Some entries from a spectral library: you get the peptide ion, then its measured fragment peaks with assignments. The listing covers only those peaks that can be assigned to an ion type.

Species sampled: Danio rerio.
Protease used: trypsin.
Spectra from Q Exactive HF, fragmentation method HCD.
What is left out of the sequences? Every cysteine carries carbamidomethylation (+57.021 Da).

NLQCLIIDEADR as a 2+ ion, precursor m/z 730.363
'175.1190' '35' y_1+
'200.1401' '80' a_2+
'228.1344' '44' b_2+
'356.1929' '33' b_3+
'605.2545' '39' y_5+
'718.3398' '77' y_6+
'831.4252' '69' y_7+
'944.5043' '58' y_8+
'1087.5177' '45' y_9-NH3+
'1104.5371' '100' y_9+
'1232.6060' '38' y_10+
Confidence in the match: very high, 99%

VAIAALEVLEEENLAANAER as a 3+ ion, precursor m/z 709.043
'143.1183' '12' a_2+
'157.1343' '7' int(AI-CO)
'171.1133' '22' b_2+
'175.1188' '17' y_1+
'185.1286' '12' int(AI)
'241.0816' '7' int(EE-H2O)
'243.1343' '11' int(LE)
'256.1661' '11' int(AIA)
'259.0915' '6' int(EE)
'284.1961' '14' b_3+
'327.2034' '7' int(AIAA)
'355.2341' '10' b_4+
'375.1993' '9' y_3+
'426.2725' '11' b_5+
'489.2433' '20' y_4+
'539.3533' '8' b_6+
'560.2792' '51' y_5+
'631.3168' '100' y_6+
'668.3986' '16' b_7+
'744.4047' '11' y_7+
'767.4731' '16' b_8+
'858.4379' '28' y_8+
'880.5498' '7' b_9+
'970.4668' '6' y_9-NH3+
'987.4833' '18' y_9+
'1009.5889' '8' b_10+
'1099.4968' '6' y_10-NH3+
'1116.5226' '12' y_10+
'1228.5439' '9' y_11-NH3+
'1245.5592' '13' y_11+
'1358.6420' '9' y_12+
Confidence in the match: very high, 99%